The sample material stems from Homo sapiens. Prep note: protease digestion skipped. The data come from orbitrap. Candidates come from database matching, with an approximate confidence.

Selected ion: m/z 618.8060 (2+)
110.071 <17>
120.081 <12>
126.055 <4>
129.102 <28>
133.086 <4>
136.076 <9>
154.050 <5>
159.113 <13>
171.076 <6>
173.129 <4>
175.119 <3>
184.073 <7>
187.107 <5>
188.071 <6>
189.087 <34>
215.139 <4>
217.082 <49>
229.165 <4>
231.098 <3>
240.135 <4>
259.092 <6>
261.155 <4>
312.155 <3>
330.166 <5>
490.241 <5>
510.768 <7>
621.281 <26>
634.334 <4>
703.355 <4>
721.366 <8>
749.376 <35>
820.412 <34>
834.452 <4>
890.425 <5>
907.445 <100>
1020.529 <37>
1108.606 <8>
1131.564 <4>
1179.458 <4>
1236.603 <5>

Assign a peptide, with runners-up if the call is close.
  SELSAKMREW [99%]

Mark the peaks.
a(2): 189.087
b(2): 217.082
b(3)-H2O: 312.155
b(3): 330.166
y(3): 490.241
y(8)^2: 510.768
y(4): 621.281
y(5): 749.376
y(6): 820.412
y(7)-NH3: 890.425
y(7): 907.445
y(8): 1020.529
y(9)-H2O: 1131.564
p: 1236.603

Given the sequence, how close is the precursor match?
A theoretical m/z of 618.8057 puts the error at +0.5 ppm.

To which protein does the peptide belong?
Apolipoprotein C-I (APOC1, P02654), residues 58 to 67.

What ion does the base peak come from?
That's y(7) at m/z 907.445, in other words the last 7 residues (SAKMREW), charge 1+.